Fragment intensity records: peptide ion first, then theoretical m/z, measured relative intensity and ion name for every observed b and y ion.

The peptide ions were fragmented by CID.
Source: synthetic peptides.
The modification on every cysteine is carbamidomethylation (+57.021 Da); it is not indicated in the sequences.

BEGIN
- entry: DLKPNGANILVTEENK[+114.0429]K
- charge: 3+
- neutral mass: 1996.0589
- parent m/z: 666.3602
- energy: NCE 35
MZ,Int.,label
229.118,3,b2
348.687,2,b7^2
357.213,8,b3
389.251,5,y2
405.709,7,b8^2
431.717,18,y6^2
454.266,6,b4
462.251,40,b9^2
481.251,16,y7^2
503.294,22,y3
518.793,16,b10^2
537.793,8,y8^2
568.309,15,b5
594.335,4,y9^2
618.851,12,b12^2
625.330,2,b6
632.336,39,y4
651.357,10,y10^2
683.372,3,b13^2
686.875,1,y11^2
696.367,9,b7
715.386,1,y12^2
747.894,5,b14^2
761.379,40,y5
772.407,6,y13^2
804.915,2,b15^2
810.410,28,b8
820.934,100,y14^2
862.427,99,y6
884.981,8,y15^2
923.495,32,b9
925.984,11,b16^2
941.523,2,y16^2
961.495,55,y7
1036.579,23,b10
1074.579,13,y8
1135.647,12,b11
END

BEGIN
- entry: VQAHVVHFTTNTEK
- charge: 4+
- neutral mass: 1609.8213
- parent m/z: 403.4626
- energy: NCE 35
MZ,Int.,label
147.113,2,y1
218.619,4,b4^2
228.134,8,b2
257.814,2,b7^3
306.836,4,b8^3
340.519,24,b9^3
359.517,2,y9^3
374.201,2,b10^3
377.203,10,y3
386.217,36,b7^2
392.540,8,y10^3
412.216,4,b11^3
420.709,8,y7^2
436.230,4,b4
438.226,6,y11^3
459.751,6,b8^2
461.905,100,y12^3
489.238,6,y8^2
491.246,10,y4
504.592,74,y13^3
510.275,8,b9^2
538.772,8,y9^2
560.799,2,b10^2
588.306,12,y10^2
592.294,18,y5
617.820,8,b11^2
656.836,4,y11^2
668.344,4,b12^2
693.341,6,y6
END

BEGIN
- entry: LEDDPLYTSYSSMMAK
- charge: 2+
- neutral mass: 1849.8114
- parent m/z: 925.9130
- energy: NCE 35
MZ,Int.,label
349.190,2,y3
358.161,4,b3
473.188,18,b4
480.231,3,y4
567.263,10,y5
570.241,3,b5
641.296,1,y11^2
654.295,18,y6
683.325,22,b6
689.823,19,y12^2
747.336,3,y13^2
804.850,7,y14^2
817.358,21,y7
846.388,61,b7
869.371,9,y15^2
904.390,52,y8
947.436,13,b8
1005.438,100,y9
1034.468,6,b9
1168.501,46,y10
1197.531,6,b10
1281.585,9,y11
1284.563,6,b11
1371.595,2,b12
1378.638,70,y12
1493.665,8,y13
1502.635,3,b13
1608.692,12,y14
1633.676,2,b14
1704.713,5,b15
END

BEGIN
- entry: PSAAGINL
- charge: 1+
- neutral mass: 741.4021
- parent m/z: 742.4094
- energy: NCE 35
MZ,Int.,label
246.145,5,y2
256.129,6,b3
327.166,14,b4
359.229,1,y3
384.188,21,b5
416.250,3,y4
487.287,13,y5
497.272,100,b6
558.325,13,y6
611.315,40,b7
645.357,3,y7
END

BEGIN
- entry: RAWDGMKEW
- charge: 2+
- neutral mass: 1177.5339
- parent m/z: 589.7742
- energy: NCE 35
MZ,Int.,label
205.097,11,y1
228.146,1,b2
334.140,7,y2
414.225,7,b3
423.208,4,b7^2
462.235,12,y3
487.729,100,b8^2
511.724,4,y8^2
529.252,70,b4
650.297,30,y5
717.314,52,b6
765.324,1,y6
845.409,69,b7
951.403,1,y7
974.451,12,b8
1022.440,1,y8
END

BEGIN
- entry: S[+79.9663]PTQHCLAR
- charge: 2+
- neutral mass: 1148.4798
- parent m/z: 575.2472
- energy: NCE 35
MZ,Int.,label
175.119,2,y1
246.156,2,y2
265.058,1,b2
328.668,5,y5^2
359.240,2,y3
392.698,3,y6^2
396.131,5,b6^2
443.222,100,y7^2
452.673,2,b7^2
491.748,99,y8^2
494.165,3,b4
519.271,10,y4
631.224,3,b5
656.330,18,y5
784.388,17,y6
791.254,1,b6
904.338,2,b7
975.375,2,b8
END

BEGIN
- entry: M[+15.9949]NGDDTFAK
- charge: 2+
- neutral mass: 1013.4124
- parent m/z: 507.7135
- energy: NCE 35
MZ,Int.,label
147.113,5,y1
218.150,16,y2
262.086,26,b2
319.107,5,b3
365.218,16,y3
434.134,8,b4
466.266,50,y4
549.161,16,b5
581.293,24,y5
696.320,24,y6
753.341,100,y7
797.277,3,b7
867.384,13,y8
868.314,13,b8
END

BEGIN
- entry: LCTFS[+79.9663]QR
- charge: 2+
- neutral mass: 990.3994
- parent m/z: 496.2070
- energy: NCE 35
MZ,Int.,label
175.119,4,y1
274.122,58,b2
303.178,13,y2
359.650,1,y5^2
375.170,11,b3
439.665,25,y6^2
470.176,15,y3
522.238,3,b4
617.244,11,y4
718.292,100,y5
817.295,2,b6
878.323,3,y6
END

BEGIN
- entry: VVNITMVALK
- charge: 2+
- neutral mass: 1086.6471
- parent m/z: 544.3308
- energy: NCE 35
MZ,Int.,label
199.144,17,b2
260.197,3,y2
313.187,15,b3
331.234,7,y3
426.271,16,b4
430.302,6,y4
445.262,6,y8^2
494.797,4,y9^2
527.319,7,b5
561.343,14,y5
658.359,3,b6
662.391,53,y6
757.428,5,b7
775.475,15,y7
828.465,7,b8
889.518,100,y8
941.549,6,b9
988.586,2,y9
END

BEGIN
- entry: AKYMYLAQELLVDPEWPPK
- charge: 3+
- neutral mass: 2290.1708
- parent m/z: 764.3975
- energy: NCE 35
MZ,Int.,label
244.166,2,y2
328.674,1,y5^2
341.218,45,y3
377.200,5,y6^2
484.248,5,y8^2
485.247,1,b8^2
494.243,3,b4
527.298,6,y4
540.790,3,y9^2
549.768,3,b9^2
597.332,3,y10^2
606.310,10,b10^2
656.340,5,y5
657.307,8,b5
661.853,3,y11^2
662.852,21,b11^2
712.386,23,b12^2
725.882,3,y12^2
753.393,31,y6
770.391,8,b6
818.426,2,b14^2
841.428,8,b7
868.420,69,y7
882.948,5,b15^2
899.475,5,y15^2
967.488,65,y8
969.486,10,b8
975.987,100,b16^2
1024.514,7,b17^2
1046.527,2,y17^2
1073.040,3,b18^2
1080.572,22,y9
1098.529,5,b9
1193.656,4,y10
1211.613,7,b10
1322.699,1,y11
1324.697,4,b11
1423.765,2,b12
1538.792,1,b13
END

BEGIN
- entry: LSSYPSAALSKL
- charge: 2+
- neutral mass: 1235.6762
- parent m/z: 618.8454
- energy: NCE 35
MZ,Int.,label
201.123,6,b2
260.197,11,y2
288.155,2,b3
347.229,8,y3
393.740,15,y8^2
451.219,9,b4
460.313,10,y4
475.271,3,y9^2
518.787,3,y10^2
531.350,22,y5
548.271,4,b5
553.298,22,b11^2
562.303,15,y11^2
602.387,6,y6
635.304,1,b6
689.419,5,y7
706.341,3,b7
777.378,6,b8
786.472,100,y8
890.462,7,b9
949.535,12,y9
977.494,16,b10
1036.567,35,y10
1105.589,3,b11
1123.599,5,y11
END

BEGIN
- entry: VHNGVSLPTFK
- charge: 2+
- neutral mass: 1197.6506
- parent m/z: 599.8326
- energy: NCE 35
MZ,Int.,label
237.135,41,b2
294.181,2,y2
351.178,10,b3
395.229,1,y3
408.199,3,b4
453.246,2,b9^2
492.282,23,y4
507.267,16,b5
550.298,50,y10^2
605.366,2,y5
692.398,26,y6
707.383,12,b7
791.466,6,y7
848.488,30,y8
905.484,2,b9
962.531,100,y9
1052.552,3,b10
END

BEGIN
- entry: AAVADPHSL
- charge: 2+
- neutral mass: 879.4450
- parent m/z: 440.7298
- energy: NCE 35
MZ,Int.,label
143.081,9,b2
242.150,31,b3
313.187,19,b4
356.193,3,y3
369.693,100,y7^2
375.182,3,b8^2
405.211,5,y8^2
428.214,28,b5
453.246,48,y4
568.273,38,y5
639.310,68,y6
738.378,33,y7
END